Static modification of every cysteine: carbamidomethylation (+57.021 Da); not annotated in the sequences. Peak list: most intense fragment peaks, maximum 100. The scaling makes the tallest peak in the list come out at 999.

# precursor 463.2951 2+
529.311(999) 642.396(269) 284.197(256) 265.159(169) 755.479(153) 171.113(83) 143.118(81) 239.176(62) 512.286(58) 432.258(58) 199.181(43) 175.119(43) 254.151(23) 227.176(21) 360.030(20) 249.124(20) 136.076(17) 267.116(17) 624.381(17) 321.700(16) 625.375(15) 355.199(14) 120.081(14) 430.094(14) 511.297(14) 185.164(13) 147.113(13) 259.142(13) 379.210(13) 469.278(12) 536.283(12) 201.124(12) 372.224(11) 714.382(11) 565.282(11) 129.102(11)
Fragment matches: y1 +R = 175.119; y4 +GVT = 432.258; y5 +P = 529.311; y5^2 = 265.159; y6 +L = 642.396; y6^2 = 321.700; y7 +I = 755.479; b2 +GL = 171.113; b3 +I = 284.197; y2-NH3 = 259.142; y5-H2O = 511.297; y5-NH3 = 512.286; y6-H2O = 624.381; y6-NH3 = 625.375; a2 = 143.118; int LI-CO = 199.181; int VT = 201.124; int LI = 227.176; int PGV = 254.151; int PGVT = 355.199
Peptide: GLILPGVTR
Match confidence: near certain
Precursor mass error: -0.0 ppm
Matched intensity: 90%
Cleavages seen: 5 of 8
From protein: Branched-chain-amino-acid aminotransferase, cytosolic (bcat-1, P54688)
Precursor neutral mass: 924.576 Da

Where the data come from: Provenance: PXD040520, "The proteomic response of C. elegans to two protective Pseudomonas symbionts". The sample was prepared from Caenorhabditis elegans. The sample: material: whole body; genotype: wild type; treatment: Escherichia coli OP50 (control); time: 12 h post L4 (young adult); medium: peptone-free medium plates. The protease here was trypsin. Acquired on Orbitrap Fusion Lumos with HCD.